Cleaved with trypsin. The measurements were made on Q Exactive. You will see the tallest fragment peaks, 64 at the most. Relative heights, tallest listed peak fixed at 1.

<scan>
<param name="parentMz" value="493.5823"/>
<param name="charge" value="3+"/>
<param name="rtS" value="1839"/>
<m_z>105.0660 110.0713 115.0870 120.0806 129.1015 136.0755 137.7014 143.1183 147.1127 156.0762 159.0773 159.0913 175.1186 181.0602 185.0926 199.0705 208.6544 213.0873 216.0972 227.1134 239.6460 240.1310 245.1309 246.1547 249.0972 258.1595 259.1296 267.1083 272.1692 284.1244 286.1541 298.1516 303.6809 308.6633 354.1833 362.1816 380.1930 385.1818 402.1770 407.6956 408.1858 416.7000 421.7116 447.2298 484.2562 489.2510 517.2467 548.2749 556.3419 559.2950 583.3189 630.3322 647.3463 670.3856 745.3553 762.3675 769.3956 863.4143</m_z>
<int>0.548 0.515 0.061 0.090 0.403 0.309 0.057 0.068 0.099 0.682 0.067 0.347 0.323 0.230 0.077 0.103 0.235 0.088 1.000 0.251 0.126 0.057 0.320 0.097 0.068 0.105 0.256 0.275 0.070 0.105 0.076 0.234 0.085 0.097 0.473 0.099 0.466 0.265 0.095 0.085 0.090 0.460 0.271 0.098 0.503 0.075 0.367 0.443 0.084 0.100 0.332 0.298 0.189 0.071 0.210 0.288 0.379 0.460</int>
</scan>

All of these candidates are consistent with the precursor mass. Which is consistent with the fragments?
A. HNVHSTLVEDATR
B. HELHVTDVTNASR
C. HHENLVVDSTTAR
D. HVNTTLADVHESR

B fits best. Matched b and y ion counts: 1 for A, 12 for B, 2 for C and 1 for D.

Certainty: 0.99
Annotation:
imm(H): 110.0713
y1: 175.1186
b2-H2O: 249.0972
b4++: 259.1296
b2: 267.1083
b5++: 308.6633
b3-H2O: 362.1816
b3: 380.1930
b7-H2O++: 407.6956
b7++: 416.7000
y4: 447.2298
b4: 517.2467
y5: 548.2749
y6: 647.3463
y7: 762.3675
y8: 863.4143